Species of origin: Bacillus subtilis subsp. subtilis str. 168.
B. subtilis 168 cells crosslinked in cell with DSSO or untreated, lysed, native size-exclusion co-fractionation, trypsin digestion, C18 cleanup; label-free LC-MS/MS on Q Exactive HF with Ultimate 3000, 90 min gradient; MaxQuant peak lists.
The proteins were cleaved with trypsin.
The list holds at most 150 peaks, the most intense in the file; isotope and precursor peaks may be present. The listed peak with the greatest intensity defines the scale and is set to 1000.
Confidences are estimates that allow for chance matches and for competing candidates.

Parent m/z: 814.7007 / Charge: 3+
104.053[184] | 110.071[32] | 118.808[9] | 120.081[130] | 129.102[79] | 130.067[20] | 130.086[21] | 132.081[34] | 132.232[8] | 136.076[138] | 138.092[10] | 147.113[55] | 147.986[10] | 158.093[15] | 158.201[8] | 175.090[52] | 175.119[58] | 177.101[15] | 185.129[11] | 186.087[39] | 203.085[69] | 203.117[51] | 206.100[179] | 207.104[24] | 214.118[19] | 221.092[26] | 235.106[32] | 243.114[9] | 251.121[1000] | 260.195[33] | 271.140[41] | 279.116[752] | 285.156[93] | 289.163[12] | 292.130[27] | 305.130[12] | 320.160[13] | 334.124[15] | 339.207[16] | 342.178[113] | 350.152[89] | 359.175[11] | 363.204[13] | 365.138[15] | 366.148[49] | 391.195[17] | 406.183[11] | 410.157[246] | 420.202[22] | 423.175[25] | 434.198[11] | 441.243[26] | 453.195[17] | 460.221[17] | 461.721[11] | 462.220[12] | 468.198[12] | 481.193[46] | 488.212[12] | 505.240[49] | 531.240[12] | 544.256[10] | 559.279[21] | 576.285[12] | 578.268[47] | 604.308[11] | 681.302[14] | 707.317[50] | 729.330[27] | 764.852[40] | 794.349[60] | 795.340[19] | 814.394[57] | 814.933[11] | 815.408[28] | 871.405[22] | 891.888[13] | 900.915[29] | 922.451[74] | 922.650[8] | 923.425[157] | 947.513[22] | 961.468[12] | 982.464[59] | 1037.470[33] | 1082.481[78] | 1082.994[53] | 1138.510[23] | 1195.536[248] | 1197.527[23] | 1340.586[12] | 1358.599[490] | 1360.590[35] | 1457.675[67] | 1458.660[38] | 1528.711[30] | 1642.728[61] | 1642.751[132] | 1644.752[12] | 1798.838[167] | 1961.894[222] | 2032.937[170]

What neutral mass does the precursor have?
2441.080 Da, the result of (m/z minus 1.00728) times 3.

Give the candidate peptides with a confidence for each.
MFMAYGVNAVYGTDKSESAMNR
Confidence: very high, 99%

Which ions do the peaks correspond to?
104.053 -> immonium M, 120.081 -> immonium F, 136.076 -> immonium Y, 158.093 -> y1-NH3, 175.090 -> internal-MA-CO, 175.119 -> y1, 186.087 -> internal-NA, 203.085 -> internal-MA, 214.118 -> internal-VN, 221.092 -> internal-YG, 235.106 -> internal-AY, 251.121 -> a2, 271.140 -> internal-GVN, 279.116 -> b2, 285.156 -> internal-VNA, 289.163 -> y2, 292.130 -> internal-AYG, 320.160 -> internal-YGV, 342.178 -> internal-GVNA, 350.152 -> internal-FMA, 366.148 -> internal-MAY, 391.195 -> internal-AYGV, 410.157 -> b3, 420.202 -> y3, 453.195 -> a4, 461.721 -> y8++, 481.193 -> b4, 578.268 -> y5, 707.317 -> y6, 729.330 -> y13++, 764.852 -> y14++, 794.349 -> y7, 871.405 -> y16++, 922.451 -> y8, 1037.470 -> y9, 1082.481 -> y20++, 1138.510 -> y10, 1195.536 -> y11, 1340.586 -> y12-H2O, 1358.599 -> y12, 1457.675 -> y13, 1528.711 -> y14, 1642.751 -> y15, 1798.838 -> y17, 1961.894 -> y18, 2032.937 -> y19

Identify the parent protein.
NAD-dependent malic enzyme 1 (mleA, P54572), residues 278 to 299.

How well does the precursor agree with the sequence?
From the calculated m/z, 814.7011, an error of -0.5 ppm follows.

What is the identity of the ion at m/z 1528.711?
m/z 1528.711 represents y14, namely the last 14 residues (AVYGTDKSESAMNR), charge 1+.